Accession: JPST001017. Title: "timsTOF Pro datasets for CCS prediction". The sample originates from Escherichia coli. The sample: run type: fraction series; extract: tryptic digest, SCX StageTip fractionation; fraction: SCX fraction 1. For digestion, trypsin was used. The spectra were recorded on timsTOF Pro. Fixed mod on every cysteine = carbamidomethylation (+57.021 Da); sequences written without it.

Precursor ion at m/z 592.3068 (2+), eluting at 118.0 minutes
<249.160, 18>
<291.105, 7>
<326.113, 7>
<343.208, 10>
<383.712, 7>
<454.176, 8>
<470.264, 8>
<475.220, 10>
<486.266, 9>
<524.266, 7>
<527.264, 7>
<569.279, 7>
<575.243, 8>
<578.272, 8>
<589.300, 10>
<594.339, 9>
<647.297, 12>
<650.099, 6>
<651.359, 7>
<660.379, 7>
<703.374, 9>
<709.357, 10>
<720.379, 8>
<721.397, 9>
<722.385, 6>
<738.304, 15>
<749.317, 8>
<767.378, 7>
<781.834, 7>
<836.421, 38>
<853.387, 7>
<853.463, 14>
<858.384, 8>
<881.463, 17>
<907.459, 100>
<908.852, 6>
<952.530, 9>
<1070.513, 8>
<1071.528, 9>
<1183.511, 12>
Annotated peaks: 721.397 -> y6, 836.421 -> y7 +D, 907.459 -> y8 +A, 1070.513 -> y9 +Y, 527.264 -> y9-NH3^2+, 249.160 -> a2
Call: LYADAWLGFK
Confidence: 0.85
Mods: none | Molecular formula: C59H82N12O14 | Theoretical neutral mass: 1182.6073 Da | Mass error: -7.0 ppm | Backbone bonds with an ion: 4 of 9 | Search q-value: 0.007 | Protein match: PFL-like enzyme TdcE (tdcE, P42632) | Position in protein: 11-20 | Measured neutral mass: 1182.599 Da